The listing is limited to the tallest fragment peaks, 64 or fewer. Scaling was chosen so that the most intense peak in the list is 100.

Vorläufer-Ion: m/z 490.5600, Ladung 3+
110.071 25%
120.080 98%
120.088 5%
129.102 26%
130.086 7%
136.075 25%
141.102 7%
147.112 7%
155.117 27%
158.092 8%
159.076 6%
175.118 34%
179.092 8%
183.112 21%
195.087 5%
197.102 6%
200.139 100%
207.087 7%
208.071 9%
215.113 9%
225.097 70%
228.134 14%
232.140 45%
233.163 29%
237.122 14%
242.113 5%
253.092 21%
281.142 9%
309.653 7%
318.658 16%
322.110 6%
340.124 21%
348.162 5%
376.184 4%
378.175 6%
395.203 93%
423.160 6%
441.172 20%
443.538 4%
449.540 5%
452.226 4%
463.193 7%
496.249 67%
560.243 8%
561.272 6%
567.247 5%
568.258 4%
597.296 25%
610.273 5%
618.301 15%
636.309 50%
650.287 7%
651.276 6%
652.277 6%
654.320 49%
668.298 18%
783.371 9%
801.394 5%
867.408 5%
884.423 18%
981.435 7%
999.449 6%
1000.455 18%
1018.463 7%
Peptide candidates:
* NISHDTFGTTYGR via the M+1 peak	90%
Formula: C63H93N19O22 | Intensity explained: 77% | Cleavages seen: 10 of 12 | Species: Homo sapiens | Measured neutral mass: 1468.658 Da (M+1 peak)
Assignments:
110.071 25% [immonium H]
120.080 98% [immonium F]
120.088 5% [unknown]
129.102 26% [unknown]
130.086 7% [unknown]
136.075 25% [immonium Y]
141.102 7% [unknown]
147.112 7% [unknown]
155.117 27% [unknown]
158.092 8% [y1-NH3]
159.076 6% [GT internal]
175.118 34% [y1]
179.092 8% [unknown]
183.112 21% [unknown]
195.087 5% [unknown]
197.102 6% [SH-CO internal]
200.139 100% [a2]
207.087 7% [SH-H2O internal]
208.071 9% [unknown]
215.113 9% [y2-NH3]
225.097 70% [SH internal]
228.134 14% [b2]
232.140 45% [y2]
233.163 29% [unknown]
237.122 14% [unknown]
242.113 5% [unknown]
253.092 21% [HD internal]
281.142 9% [unknown]
309.653 7% [unknown]
318.658 16% [y6-H2O^2+]
322.110 6% [unknown]
340.124 21% [SHD internal]
348.162 5% [unknown]
376.184 4% [unknown]
378.175 6% [y3-NH3]
395.203 93% [y3]
423.160 6% [unknown]
441.172 20% [SHDT internal]
443.538 4% [unknown]
449.540 5% [unknown]
452.226 4% [b4]
463.193 7% [unknown]
496.249 67% [y4]
560.243 8% [unknown]
561.272 6% [unknown]
567.247 5% [b5]
568.258 4% [unknown]
597.296 25% [y5]
610.273 5% [b11-H2O^2+]
618.301 15% [unknown]
636.309 50% [y6-H2O]
650.287 7% [b6-H2O]
651.276 6% [b6-NH3]
652.277 6% [b6-NH3 M+1]
654.320 49% [y6]
668.298 18% [b6]
783.371 9% [y7-H2O]
801.394 5% [y7]
867.408 5% [unknown]
884.423 18% [y8-H2O]
981.435 7% [unknown]
999.449 6% [y9-H2O]
1000.455 18% [y9-H2O M+1]
1018.463 7% [unknown]

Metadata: Organism(s): Homo sapiens. The digest was prepared with trypsin. Precursors were fragmented using HCD.